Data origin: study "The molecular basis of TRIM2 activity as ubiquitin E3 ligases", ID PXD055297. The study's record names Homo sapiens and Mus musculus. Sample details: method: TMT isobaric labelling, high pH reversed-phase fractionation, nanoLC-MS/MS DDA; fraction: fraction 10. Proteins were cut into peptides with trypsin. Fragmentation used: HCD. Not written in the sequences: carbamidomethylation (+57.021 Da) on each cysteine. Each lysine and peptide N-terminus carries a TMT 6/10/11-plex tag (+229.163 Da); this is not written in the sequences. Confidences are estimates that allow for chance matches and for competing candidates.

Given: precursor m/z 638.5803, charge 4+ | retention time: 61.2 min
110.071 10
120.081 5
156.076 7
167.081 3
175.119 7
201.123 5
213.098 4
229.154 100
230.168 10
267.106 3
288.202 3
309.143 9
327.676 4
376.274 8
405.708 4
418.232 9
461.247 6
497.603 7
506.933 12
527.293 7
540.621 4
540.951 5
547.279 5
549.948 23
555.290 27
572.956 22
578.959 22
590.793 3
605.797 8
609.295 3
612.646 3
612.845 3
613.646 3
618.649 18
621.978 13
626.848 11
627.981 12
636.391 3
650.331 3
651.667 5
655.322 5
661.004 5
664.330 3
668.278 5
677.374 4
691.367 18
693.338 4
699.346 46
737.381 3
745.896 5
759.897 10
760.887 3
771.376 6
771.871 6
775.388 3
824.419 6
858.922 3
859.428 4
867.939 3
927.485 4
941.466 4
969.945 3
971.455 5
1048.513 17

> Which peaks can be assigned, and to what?
ion	m/z
y2 +PL	229.154
b2 +GM	418.232
b3 +H	555.290
b7^2	626.848
b8^2 +E	691.367
b8^3	461.247
b9^2 +H	759.897
b9^3	506.933
b10^2 +E	824.419
b10^3	549.948
b11^2 +S	867.939
b11^3	578.959
b12^2 +F	941.466
b12^3	627.981
b13^3 +V	661.004
b14^2 +D	1048.513
b14^3	699.346
b11-18^2	858.922
b11-17^2	859.428
a3	527.293
internal EH	267.106
Imm-H	110.071
Imm-F	120.081
whole tag	230.168

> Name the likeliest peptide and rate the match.
GMHPNKEEHESFVDINPL (high)

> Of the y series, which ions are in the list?
y2.

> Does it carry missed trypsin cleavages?
Yes; the enzyme missed 1, after K6.

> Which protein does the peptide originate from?
Lysosome membrane protein 2 (Scarb2, O35114, Mus musculus), residues 355 to 372.